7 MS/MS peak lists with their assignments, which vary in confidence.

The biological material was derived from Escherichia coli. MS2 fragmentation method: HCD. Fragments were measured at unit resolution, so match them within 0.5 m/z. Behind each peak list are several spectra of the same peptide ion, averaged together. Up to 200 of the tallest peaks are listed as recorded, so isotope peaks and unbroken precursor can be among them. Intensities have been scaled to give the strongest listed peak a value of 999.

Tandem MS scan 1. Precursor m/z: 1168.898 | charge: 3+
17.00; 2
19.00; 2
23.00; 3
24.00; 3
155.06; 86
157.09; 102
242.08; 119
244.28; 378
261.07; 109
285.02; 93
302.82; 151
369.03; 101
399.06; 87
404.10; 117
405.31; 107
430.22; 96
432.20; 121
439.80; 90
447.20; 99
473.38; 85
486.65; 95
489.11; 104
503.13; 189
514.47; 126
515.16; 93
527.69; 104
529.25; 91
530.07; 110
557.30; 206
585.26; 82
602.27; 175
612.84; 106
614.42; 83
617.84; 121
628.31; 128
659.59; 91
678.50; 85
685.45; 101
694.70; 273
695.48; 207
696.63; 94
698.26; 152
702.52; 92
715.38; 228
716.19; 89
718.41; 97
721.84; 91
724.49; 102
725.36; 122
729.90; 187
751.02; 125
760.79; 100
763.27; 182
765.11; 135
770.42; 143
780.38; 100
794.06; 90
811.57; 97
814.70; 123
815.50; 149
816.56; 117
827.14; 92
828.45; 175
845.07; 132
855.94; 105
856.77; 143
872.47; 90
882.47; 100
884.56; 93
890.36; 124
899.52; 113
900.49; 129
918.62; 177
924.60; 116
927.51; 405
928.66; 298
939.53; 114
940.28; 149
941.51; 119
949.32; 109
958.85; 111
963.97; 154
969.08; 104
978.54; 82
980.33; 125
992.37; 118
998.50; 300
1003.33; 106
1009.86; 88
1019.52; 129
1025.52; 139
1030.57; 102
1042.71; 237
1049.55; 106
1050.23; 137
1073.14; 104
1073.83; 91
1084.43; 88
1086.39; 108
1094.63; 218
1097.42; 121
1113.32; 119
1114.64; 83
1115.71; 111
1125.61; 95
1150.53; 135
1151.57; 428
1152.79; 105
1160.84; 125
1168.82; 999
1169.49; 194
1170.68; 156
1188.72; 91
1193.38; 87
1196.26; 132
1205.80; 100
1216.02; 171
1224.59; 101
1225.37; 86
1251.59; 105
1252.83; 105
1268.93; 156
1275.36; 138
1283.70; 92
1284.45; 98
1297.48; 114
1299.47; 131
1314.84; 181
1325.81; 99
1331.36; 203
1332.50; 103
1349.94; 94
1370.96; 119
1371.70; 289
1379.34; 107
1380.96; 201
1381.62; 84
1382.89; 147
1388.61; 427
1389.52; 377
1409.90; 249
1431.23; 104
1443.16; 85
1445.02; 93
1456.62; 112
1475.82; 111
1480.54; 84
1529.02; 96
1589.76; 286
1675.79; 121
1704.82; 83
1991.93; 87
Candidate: AESGSAVLVDVNTGEVLAMANSPSYNPNN(deam)LSGTPK
Match confidence: 0.65
Alternative assignments: AESGSAVLVDVNTGEVLAMANSPSYN(deam)PNNLSGTPK, 0.15; AESGSAVLVDVNTGEVLAMANSPSYNPN(deam)NLSGTPK, 0.05
Ion assignments for the leading candidate: y2 at 244.28; y10 at 1042.71; b8 at 715.38; b6 at 503.13; b7 or y6 at 602.27; b18^2 at 856.77; b24^2 at 1150.53; b5 at 432.20; y11 at 1205.80; b12-NH3 at 1125.61; b14-NH3 at 1283.70; b8 M+1 at 716.19

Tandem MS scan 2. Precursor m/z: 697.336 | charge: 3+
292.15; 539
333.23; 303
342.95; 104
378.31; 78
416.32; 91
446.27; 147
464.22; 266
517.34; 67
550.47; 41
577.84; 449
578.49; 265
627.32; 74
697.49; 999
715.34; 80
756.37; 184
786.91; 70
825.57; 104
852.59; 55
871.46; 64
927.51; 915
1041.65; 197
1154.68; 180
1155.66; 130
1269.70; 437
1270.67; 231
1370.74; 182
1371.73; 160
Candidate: LEYQWTN(deam)NIGDAHTIGTR
Match confidence: 0.65
Alternative assignments: LEYQWTNN(deam)IGDAHTIGTR, 0.20
Ion assignments for the leading candidate: y9 at 927.51; y11^2 at 577.84; y12 at 1269.70; y3 at 333.23; y9^2 at 464.22; y12 M+1 at 1270.67; y13 at 1370.74; y11 at 1154.68; y13 M+1 at 1371.73; y4 at 446.27; y11 M+1 at 1155.66; y6^2 at 342.95; b4-NH3 at 517.34; y8-H2O at 852.59

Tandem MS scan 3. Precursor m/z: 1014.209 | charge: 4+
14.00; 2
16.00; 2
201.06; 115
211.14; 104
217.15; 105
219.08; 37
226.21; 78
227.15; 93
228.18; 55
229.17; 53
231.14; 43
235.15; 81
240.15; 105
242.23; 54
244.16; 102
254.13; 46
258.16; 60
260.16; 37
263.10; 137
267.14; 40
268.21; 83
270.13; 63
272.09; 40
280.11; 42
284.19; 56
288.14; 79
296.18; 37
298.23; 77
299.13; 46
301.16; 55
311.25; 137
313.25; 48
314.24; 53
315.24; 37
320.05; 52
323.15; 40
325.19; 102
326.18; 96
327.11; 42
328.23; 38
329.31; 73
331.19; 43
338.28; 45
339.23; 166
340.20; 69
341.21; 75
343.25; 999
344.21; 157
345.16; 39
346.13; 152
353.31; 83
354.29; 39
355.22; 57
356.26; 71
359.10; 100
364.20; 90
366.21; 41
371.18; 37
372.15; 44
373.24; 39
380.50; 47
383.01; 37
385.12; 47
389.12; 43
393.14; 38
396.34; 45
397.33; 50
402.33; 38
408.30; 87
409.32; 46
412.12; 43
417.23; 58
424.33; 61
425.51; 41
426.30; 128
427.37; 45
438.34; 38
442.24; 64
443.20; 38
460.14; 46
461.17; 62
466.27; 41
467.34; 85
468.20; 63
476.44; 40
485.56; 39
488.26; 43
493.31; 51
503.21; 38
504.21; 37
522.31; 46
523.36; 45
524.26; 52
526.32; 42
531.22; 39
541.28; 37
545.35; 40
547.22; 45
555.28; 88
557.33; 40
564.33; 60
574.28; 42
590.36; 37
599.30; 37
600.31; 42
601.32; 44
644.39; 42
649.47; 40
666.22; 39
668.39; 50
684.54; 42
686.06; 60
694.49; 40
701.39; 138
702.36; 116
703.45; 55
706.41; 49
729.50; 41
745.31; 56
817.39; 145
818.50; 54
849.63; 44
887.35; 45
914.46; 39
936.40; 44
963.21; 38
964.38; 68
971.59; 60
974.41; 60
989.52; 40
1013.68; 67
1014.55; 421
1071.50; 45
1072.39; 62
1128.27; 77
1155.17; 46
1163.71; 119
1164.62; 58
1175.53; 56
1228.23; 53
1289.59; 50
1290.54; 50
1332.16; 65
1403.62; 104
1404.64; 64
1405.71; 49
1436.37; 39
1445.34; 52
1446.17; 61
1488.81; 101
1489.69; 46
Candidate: FDTAAM(ox)SIGAL(+6)SPEAHEALAEAMNSIGGNSNSGEGGEDPAR
Match confidence: 0.50
Alternative assignments: FDTAAMSIGAL(+6)SPEAHEALAEAM(ox)NSIGGNSNSGEGGEDPAR, 0.35
Ion assignments for the leading candidate: y3 at 343.25; b3-H2O at 346.13; y7 at 701.39; b2 at 263.10; y15 at 1403.62; y3-H2O at 325.19; b3 at 364.20; a2 at 235.15; y15 M+1 at 1404.64; y10 at 974.41; b4-H2O at 417.23; y12 at 1175.53; y13 M+1 at 1290.54; y13 at 1289.59; y9 at 887.35; y11-NH3 at 1071.50; y6 at 644.39

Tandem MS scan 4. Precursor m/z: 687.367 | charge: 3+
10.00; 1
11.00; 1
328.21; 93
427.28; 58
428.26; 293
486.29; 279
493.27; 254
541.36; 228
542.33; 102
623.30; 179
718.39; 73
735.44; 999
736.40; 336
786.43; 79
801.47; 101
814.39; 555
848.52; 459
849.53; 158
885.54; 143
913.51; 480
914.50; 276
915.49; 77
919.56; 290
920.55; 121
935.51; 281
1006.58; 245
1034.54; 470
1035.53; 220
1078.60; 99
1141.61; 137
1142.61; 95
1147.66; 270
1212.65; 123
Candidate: IADQISDAVLDAIL(+6)EQDPK
Match confidence: 0.90
Ion assignments: y6 at 735.44; b8 at 814.39; b9 at 913.51; y9 at 1034.54; y7 at 848.52; y6 M+1 at 736.40; b4 at 428.26; y8 at 919.56; b9 M+1 at 914.50; y10 at 1147.66; b5 at 541.36; y9 M+1 at 1035.53; y7 M+1 at 849.53; a9 at 885.54; b11 at 1141.61; b12 at 1212.65; y8 M+1 at 920.55; b5 M+1 at 542.33; b11 M+1 at 1142.61; a8 at 786.43; y6-NH3 at 718.39

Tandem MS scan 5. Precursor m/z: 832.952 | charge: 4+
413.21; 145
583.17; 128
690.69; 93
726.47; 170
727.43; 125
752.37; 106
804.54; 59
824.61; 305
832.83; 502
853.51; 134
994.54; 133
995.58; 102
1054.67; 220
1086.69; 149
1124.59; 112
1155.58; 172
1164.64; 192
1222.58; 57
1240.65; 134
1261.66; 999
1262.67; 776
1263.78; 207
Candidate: KIQDAGLSQISVTNSAINNLPPDVDLVITHR
Match confidence: 0.90
Ion assignments: y11 at 1261.66; y11 M+1 at 1262.67; b10 at 1054.67; y10 at 1164.64; b7 at 726.47; y3 at 413.21; b12 at 1240.65; y7 at 853.51; y18^2 at 994.54; y10^2 at 583.17; b11-NH3 at 1124.59; b12-H2O at 1222.58

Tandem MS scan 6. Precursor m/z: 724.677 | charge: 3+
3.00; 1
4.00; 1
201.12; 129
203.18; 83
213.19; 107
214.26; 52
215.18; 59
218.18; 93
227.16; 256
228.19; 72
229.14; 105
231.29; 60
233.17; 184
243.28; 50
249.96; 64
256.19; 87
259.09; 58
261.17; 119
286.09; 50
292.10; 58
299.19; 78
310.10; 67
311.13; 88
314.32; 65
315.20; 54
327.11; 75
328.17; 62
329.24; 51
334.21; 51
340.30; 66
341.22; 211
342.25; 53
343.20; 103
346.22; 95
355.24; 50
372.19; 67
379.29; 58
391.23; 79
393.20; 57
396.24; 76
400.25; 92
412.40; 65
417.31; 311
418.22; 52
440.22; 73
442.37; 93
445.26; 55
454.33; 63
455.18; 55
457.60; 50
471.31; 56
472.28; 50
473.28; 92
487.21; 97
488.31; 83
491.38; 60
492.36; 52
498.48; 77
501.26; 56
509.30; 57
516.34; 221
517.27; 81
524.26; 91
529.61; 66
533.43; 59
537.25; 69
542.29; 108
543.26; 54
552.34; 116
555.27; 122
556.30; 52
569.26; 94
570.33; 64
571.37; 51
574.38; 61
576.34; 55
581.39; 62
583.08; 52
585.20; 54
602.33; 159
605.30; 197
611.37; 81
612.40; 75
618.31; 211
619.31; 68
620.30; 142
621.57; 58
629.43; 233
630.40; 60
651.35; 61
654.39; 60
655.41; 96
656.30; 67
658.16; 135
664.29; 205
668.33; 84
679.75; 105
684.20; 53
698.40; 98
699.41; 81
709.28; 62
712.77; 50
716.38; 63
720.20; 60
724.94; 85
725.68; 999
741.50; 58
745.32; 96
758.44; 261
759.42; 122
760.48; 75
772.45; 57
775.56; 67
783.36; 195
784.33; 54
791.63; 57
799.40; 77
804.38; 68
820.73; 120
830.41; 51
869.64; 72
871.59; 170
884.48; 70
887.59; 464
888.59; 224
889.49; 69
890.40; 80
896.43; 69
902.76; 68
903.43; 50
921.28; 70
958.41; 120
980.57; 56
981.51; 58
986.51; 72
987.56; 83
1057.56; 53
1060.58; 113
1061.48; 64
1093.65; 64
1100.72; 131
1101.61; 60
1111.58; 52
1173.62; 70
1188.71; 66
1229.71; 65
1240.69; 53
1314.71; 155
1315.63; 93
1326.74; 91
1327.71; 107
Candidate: E(pyro)TPYEPM(ox)PENVEEIVAQAK
Match confidence: 0.99
Ion assignments: y8 at 887.59; y4 at 417.31; y7 at 758.44; y6 at 629.43; y8 M+1 at 888.59; y5 at 516.34; y12^2 at 664.29; b5 at 602.33; y10 at 1100.72; y7 M+1 at 759.42; b2 at 213.19; y3 at 346.22; y2 at 218.18; b4 at 473.28; y4-NH3 at 400.25; y12 at 1326.74; y5 M+1 at 517.27; y9 at 986.51; b3 at 310.10; y11 at 1229.71; y10 M+1 at 1101.61; y6 M+1 at 630.40; y7-NH3 at 741.50; b13^2 at 772.45; y17^2 at 980.57; y4 M+1 at 418.22

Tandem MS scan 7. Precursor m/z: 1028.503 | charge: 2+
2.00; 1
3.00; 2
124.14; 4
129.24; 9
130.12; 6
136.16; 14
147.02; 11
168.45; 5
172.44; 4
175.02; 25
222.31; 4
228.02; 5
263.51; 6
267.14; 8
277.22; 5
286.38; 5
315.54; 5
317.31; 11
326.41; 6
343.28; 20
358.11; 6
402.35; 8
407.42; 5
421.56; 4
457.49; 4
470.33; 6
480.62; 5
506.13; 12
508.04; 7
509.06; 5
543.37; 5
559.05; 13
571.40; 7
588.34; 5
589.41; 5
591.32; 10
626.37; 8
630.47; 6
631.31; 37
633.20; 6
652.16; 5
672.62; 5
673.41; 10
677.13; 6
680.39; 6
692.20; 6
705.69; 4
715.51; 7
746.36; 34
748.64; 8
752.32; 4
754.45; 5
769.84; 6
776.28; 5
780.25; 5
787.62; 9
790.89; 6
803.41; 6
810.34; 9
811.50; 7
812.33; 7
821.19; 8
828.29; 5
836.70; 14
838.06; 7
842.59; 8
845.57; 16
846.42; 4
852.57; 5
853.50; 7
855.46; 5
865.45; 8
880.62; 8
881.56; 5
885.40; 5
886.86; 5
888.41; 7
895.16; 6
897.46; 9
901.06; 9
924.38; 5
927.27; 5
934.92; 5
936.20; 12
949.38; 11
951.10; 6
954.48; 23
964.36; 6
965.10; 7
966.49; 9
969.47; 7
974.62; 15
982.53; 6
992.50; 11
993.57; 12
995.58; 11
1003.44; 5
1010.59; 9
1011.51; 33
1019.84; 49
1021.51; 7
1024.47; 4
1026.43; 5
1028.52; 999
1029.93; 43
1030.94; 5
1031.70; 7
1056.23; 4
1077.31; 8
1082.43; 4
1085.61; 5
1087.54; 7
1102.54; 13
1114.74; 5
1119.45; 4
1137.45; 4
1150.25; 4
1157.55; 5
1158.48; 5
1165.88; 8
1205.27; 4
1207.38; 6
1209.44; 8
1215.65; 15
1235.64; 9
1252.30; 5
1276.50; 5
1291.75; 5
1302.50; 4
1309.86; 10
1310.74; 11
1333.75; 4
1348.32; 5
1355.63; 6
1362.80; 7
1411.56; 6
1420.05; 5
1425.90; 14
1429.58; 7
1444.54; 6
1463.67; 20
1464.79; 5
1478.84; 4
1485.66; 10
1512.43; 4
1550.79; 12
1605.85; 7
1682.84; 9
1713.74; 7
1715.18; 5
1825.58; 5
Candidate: KVDYSTFLQEVN(deam)NDQVR
Match confidence: 0.98
Ion assignments: precursor-H2O^2 at 1019.84; y5 at 631.31; y6 at 746.36; y1 at 175.02; b8 at 954.48; y12 at 1463.67; b3 at 343.28; y7 at 845.57; y8 at 974.62; y10 at 1215.65; imm. Y at 136.16; b12 at 1425.90; y9 at 1102.54; b4 at 506.13; y13 at 1550.79; b11 at 1310.74; y3 at 402.35; y11 at 1362.80; y14 at 1713.74; y12 M+1 at 1464.79; b2 at 228.02; y7 M+1 at 846.42; b9 at 1082.43